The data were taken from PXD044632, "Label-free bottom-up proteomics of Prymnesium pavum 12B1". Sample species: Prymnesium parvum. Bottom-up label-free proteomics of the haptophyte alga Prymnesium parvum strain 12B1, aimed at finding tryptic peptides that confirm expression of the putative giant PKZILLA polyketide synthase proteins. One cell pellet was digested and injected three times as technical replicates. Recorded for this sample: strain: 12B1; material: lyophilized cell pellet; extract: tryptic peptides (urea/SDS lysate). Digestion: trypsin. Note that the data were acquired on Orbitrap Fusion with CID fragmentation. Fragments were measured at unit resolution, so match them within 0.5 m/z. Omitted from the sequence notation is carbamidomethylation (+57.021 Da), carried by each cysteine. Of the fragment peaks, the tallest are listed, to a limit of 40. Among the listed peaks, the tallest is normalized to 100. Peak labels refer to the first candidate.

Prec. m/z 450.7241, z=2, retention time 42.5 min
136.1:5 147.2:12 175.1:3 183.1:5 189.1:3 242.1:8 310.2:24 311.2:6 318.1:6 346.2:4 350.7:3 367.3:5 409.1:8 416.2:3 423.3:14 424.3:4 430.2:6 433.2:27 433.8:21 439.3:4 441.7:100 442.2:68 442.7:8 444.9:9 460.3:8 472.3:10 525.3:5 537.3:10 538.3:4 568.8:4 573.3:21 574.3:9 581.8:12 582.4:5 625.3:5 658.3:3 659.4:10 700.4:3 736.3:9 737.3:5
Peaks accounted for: 147.2 is y1 +K, 310.2 is y2 +Y, 423.3 is y3 +L, 537.3 is y4 +N, 700.4 is y5 +Y, 183.1 is b2-H2O, 346.2 is b3-H2O, 460.3 is b4-H2O, 573.3 is b5-H2O, 736.3 is b6-H2O, 441.7 is precursor-H2O(2+), 136.1 is imm. Y, 424.3 is y3 isotope, 538.3 is y4 isotope
Match: EAYNLYK, probability 99%
PTMs: none
Calculated mass: 899.4389 Da
Precursor mass error: -5.8 ppm
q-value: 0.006
From protein: Acyl-CoA dehydrogenase (AB1Y20_015224, A0AB34JW50)
Position in protein: 104-110
Measured neutral mass: 899.434 Da
Order not shown by the fragments: E1-A2